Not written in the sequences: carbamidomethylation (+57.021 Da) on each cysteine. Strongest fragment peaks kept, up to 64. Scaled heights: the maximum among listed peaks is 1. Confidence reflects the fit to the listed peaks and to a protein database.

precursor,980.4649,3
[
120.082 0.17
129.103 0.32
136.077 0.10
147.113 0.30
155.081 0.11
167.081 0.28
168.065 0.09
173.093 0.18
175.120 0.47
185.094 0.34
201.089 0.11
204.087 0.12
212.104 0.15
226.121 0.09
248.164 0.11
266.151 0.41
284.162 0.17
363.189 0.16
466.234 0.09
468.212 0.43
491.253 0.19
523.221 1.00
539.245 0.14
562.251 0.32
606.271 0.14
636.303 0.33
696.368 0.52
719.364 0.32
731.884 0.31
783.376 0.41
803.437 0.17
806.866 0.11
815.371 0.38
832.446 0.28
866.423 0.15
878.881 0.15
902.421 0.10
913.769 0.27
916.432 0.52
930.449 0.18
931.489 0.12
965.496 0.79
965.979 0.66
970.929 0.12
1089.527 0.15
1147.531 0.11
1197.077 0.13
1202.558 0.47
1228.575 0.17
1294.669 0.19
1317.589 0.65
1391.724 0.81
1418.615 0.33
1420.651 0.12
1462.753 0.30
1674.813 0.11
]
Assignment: AEPSVYDTM(+15.99)PTGPDAPPEHVILDENTK, 99%
Modified residues: oxidation on M9
Molecular formula: C127H195N31O47S
Theoretical neutral mass: 2938.3542 Da
Bond coverage: 15 of 26
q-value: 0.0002
Precursor neutral mass: 2938.373 Da
Residues the ladder does not order: A1-E2, P3-V5, Y6-D7, T8-M9, P10-T11, P13-D14, P17-V20, E24-N25
Interpreted peaks:
  129.103 y1-H2O
  136.077 Imm-Y
  147.113 y1
  173.093 a2
  201.089 b2
  248.164 y2
  266.151 int APP
  284.162 int PSV
  466.234 b5-H2O
  468.212 int PTGPD
  491.253 y4
  539.245 int PTGPDA
  562.251 int PSVYD
  606.271 y5
  696.368 y12^2+
  719.364 y6
  731.884 y13^2+
  832.446 y7
  866.423 y16^2+
  913.769 y25^3+
  965.496 y18^2+
  1089.527 y20^2+
  1228.575 y22^2+
  1294.669 y11
  1391.724 y12
  1462.753 y13
  1674.813 y15

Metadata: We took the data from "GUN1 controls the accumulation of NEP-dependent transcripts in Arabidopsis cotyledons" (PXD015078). The sample comes from Arabidopsis thaliana. Sample details: strain: Col-0; genotype: wild type; material: seedlings (cotyledons); treatment: lincomycin; time: 6 days after sowing; extract: soluble protein fraction. Proteins were digested with trypsin. Analysis was carried out on Q Exactive.